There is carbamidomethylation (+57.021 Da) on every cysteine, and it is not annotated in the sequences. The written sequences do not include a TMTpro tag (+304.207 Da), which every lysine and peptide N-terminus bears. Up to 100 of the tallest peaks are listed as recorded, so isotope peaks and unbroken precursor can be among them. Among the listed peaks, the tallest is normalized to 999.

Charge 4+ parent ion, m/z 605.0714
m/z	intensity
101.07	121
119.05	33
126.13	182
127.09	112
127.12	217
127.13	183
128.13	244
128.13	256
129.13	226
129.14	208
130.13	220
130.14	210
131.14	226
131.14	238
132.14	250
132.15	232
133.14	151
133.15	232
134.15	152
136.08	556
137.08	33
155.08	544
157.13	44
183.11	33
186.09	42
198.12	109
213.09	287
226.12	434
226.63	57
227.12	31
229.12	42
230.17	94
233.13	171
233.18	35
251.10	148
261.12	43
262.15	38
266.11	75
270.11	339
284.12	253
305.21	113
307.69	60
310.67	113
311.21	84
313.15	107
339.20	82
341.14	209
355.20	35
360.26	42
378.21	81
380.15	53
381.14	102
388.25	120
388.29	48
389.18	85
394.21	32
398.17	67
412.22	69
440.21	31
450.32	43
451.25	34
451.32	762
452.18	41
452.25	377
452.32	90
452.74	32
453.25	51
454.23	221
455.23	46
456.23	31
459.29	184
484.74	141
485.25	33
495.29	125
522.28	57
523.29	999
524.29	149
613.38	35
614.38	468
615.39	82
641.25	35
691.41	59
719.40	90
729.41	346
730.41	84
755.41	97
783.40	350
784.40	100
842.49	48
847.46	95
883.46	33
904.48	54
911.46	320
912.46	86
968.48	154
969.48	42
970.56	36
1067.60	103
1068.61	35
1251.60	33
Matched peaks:
imm. Q	101.07
tag reporter	126.13
int(GP-28)	127.09
tag reporter	127.12
tag reporter	127.13
tag reporter	128.13
tag reporter	128.13
tag reporter	129.13
tag reporter	129.14
tag reporter	130.13
tag reporter	130.14
tag reporter	131.14
tag reporter	131.14
tag reporter	132.14
tag reporter	132.15
tag reporter	133.14
tag reporter	133.15
tag reporter	134.15
imm. Y	136.08
imm. Y M+1	137.08
int(GP)	155.08
int(QG)	186.09
int(PD)	213.09
int(PGA)	226.12
int(PGA) M+1	227.12
int(LD)	229.12
int(PY-28)	233.13
int(PY)	261.12
int(GPD)	270.11
int(PDA)	284.12
tag ion	305.21
y2(2+)	307.69
int(PGAL)	339.20
int(GPDA)	341.14
int(PYQ)	389.18
int(QGPD)	398.17
y1	451.32
b1	452.25
y1 M+1	452.32
b1 M+1	453.25
int(PGALD)	454.23
int(PGALD) M+1	455.23
b2-64	459.29
a2	495.29
b2	523.29
b2 M+1	524.29
y2	614.38
y2 M+1	615.39
b4-64	719.40
y3	729.41
y3 M+1	730.41
a4	755.41
b4	783.40
b4 M+1	784.40
y4	842.49
b5-64	847.46
a5	883.46
b6-64	904.48
b5	911.46
b5 M+1	912.46
b6	968.48
b6 M+1	969.48
y6	970.56
y7	1067.60
y7 M+1	1068.61
b9	1251.60
Hits:
#1 M[+15.9949]APYQGPDAVPGALDYK | 99%
Formula: C97[13C]14H171N21[15N]4O32S
Cleavages seen: 12 of 16
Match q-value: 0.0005
Organism: Homo sapiens
Neutral mass: 2416.256 Da
Residues the ladder does not order: P3-Y4, P7-A9, G12-A13

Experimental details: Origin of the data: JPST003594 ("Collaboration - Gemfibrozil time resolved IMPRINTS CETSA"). Sample species: Homo sapiens. Sample details: strain: PC3; fraction: 8. enzyme=trypsin. Instrument: Q Exactive; fragmentation: HCD.